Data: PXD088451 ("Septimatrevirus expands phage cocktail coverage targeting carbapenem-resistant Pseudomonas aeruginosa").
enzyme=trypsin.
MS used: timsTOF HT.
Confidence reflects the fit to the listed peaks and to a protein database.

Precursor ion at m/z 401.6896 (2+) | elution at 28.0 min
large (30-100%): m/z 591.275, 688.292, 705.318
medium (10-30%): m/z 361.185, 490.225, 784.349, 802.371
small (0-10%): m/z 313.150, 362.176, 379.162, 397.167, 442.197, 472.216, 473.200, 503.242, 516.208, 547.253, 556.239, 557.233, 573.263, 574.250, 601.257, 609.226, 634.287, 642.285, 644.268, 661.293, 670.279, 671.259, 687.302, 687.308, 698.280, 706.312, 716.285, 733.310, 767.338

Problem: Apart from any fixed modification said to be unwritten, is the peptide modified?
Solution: No modifications to list.

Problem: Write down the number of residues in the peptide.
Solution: 7 residues in total.

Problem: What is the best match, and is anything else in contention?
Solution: {"PNTEGER": "very high"}

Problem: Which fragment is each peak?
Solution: 705.32 -> y(6), 591.28 -> y(5), 688.29 -> y(6)-NH3, 490.23 -> y(4), 802.37 -> parent, 361.19 -> y(3), 687.31 -> y(6)-H2O, 472.22 -> y(4)-H2O, 573.26 -> y(5)-H2O, 574.25 -> y(5)-NH3, 473.20 -> y(4)-NH3, 313.15 -> b(3), 442.20 -> b(4)